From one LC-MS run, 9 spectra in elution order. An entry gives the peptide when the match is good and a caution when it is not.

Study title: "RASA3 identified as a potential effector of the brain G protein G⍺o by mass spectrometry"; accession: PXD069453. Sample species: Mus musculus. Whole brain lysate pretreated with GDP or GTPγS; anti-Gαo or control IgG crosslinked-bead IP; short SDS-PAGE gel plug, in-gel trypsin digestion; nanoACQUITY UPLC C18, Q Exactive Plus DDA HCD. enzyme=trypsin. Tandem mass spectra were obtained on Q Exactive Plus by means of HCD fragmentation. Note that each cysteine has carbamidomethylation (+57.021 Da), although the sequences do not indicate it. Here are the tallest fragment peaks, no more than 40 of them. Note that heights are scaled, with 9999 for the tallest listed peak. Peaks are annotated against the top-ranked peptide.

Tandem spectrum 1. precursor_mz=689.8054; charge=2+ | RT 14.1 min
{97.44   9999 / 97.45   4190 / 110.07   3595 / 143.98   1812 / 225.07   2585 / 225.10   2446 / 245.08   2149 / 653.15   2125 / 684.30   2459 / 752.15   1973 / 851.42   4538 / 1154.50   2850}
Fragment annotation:
ion	m/z
y8+	851.42
y11+ +SSE	1154.50
b2+ +HS	225.10
immonium H	110.07
Proposed peptide: HSSSEPGDAHQAR 45%

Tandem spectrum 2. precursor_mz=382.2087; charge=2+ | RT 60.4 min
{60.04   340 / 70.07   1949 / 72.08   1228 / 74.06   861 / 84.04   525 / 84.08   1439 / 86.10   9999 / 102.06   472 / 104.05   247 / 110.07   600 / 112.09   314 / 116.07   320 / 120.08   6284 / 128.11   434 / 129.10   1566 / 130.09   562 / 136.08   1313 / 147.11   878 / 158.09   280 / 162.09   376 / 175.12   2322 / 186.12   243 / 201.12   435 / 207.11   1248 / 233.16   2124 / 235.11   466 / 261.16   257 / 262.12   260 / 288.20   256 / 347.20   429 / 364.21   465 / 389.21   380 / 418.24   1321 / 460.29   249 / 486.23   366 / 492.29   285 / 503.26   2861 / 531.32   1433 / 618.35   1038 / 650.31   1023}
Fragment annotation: none
Proposed peptide: unknown

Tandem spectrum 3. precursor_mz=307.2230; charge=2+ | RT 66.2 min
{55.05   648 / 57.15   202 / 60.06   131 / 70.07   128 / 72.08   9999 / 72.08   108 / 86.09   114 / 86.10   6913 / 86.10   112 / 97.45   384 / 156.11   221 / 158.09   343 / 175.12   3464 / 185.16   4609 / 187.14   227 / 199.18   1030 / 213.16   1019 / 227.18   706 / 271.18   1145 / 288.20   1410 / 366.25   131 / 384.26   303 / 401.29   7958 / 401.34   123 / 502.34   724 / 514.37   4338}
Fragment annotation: none
Proposed peptide: no peptide assigned

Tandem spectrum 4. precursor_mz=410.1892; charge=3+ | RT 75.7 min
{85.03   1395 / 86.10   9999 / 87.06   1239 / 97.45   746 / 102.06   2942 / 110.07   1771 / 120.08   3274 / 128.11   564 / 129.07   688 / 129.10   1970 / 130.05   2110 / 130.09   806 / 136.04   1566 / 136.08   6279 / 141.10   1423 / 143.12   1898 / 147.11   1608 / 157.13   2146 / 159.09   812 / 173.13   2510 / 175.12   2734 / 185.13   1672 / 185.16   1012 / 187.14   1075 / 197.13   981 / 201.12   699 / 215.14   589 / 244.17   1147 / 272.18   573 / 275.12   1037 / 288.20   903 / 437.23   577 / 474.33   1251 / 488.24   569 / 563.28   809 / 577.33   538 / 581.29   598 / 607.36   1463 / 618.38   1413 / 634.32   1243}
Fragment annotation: none
Proposed peptide: unassigned

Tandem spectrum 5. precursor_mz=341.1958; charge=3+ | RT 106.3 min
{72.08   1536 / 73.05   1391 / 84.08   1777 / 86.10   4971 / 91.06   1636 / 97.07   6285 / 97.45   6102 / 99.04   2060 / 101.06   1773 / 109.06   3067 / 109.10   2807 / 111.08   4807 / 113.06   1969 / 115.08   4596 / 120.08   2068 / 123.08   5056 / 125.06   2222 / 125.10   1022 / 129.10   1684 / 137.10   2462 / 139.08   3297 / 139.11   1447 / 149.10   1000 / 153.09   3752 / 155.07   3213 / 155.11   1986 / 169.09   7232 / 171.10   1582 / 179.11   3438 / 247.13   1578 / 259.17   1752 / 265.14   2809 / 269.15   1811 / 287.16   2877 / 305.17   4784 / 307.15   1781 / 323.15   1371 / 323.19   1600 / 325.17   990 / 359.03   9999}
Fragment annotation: none
Proposed peptide: no reliable match

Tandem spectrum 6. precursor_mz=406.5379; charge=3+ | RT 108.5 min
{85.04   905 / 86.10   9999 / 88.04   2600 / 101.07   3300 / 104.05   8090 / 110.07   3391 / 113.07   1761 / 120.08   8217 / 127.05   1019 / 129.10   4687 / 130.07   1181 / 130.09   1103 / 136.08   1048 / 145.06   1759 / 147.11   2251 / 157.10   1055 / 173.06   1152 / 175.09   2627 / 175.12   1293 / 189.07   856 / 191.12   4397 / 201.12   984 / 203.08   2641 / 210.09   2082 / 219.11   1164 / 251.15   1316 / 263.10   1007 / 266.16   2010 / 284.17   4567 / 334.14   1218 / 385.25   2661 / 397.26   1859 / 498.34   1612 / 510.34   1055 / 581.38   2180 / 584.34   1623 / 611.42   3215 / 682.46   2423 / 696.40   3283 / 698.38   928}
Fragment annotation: none
Proposed peptide: no peptide assigned

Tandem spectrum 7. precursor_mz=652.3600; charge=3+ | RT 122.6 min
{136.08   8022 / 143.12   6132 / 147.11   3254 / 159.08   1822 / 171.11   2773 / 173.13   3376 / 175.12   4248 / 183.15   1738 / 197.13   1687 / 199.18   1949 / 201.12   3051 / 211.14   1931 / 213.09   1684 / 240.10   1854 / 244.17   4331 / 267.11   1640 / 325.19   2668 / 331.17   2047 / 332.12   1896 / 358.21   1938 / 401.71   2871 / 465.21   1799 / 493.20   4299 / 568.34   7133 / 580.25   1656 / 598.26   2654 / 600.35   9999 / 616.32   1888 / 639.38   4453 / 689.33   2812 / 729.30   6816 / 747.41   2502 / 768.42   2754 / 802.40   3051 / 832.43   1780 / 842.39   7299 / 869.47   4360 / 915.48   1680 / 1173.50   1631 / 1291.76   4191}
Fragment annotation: none
Proposed peptide: unidentified

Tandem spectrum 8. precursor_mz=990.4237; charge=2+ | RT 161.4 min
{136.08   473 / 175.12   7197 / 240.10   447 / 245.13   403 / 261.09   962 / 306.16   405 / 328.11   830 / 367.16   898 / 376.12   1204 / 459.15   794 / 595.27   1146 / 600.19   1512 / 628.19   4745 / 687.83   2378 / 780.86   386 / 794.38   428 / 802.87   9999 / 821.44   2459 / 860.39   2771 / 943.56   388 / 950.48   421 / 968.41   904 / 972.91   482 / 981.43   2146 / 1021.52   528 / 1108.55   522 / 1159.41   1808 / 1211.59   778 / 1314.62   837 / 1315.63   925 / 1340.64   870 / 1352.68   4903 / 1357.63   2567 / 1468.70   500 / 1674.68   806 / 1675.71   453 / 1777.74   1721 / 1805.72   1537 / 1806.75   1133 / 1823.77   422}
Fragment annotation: none
Proposed peptide: no reliable match

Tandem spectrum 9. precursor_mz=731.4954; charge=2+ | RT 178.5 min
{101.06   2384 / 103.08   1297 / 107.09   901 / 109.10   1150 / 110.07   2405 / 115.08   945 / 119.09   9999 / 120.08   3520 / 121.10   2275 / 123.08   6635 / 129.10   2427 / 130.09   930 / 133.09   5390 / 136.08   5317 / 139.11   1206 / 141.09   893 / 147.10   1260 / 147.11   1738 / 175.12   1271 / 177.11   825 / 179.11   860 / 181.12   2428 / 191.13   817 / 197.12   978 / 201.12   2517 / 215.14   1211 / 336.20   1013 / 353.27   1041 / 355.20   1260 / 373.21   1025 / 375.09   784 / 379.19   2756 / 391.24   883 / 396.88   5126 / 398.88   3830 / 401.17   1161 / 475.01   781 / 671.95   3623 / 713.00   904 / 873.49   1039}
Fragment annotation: none
Proposed peptide: unassigned